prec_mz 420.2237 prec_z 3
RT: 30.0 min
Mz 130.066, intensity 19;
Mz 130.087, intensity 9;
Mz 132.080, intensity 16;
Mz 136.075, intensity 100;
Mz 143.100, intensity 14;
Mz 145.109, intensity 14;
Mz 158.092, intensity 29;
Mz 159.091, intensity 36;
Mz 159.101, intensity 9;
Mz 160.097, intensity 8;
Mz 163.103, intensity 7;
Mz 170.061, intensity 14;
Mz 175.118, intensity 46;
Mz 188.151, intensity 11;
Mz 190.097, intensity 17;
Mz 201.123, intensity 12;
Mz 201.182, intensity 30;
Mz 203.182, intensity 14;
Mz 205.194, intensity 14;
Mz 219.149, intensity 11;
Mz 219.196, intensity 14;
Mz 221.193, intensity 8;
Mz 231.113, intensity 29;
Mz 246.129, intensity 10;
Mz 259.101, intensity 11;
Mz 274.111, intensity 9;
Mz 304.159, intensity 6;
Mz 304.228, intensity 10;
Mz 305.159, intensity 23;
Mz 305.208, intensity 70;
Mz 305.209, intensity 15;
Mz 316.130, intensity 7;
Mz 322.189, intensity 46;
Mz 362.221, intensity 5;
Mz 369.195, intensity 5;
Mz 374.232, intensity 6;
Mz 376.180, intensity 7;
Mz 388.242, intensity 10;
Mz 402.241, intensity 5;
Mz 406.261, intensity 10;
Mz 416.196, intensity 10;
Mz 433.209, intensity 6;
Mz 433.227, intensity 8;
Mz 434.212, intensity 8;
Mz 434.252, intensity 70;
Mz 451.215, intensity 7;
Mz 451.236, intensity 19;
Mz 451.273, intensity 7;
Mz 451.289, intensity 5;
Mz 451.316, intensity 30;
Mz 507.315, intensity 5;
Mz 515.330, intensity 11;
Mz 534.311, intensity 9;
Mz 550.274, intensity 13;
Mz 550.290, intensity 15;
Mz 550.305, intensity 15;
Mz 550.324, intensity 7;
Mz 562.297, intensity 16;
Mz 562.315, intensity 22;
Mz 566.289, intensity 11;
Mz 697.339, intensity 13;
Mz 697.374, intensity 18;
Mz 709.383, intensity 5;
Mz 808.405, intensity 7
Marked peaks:
175.118,y1
322.189,y2
451.236,y3
550.305,y4
697.374,y5
434.252,b1
562.315,b2
709.383,b3
158.092,y1-17
305.159,y2-17
433.227,y3-18
808.405,y6-17
406.261,a1
534.311,a2
Best hit: (+304.21)-EQFVEFR (high)
Modified residues: an iTRAQ 8-plex tag on the N-terminus | Formula: C51[13C]7H87N14[15N]O16 | Backbone bonds with an ion: 6 of 6 | Protein match: Calumenin (CALU, A0ABI7WYV0)

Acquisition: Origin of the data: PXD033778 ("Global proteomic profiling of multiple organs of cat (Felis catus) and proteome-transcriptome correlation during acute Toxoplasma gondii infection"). The material is from Felis catus. Digestion protease: trypsin. The peptides were measured on TripleTOF 5600.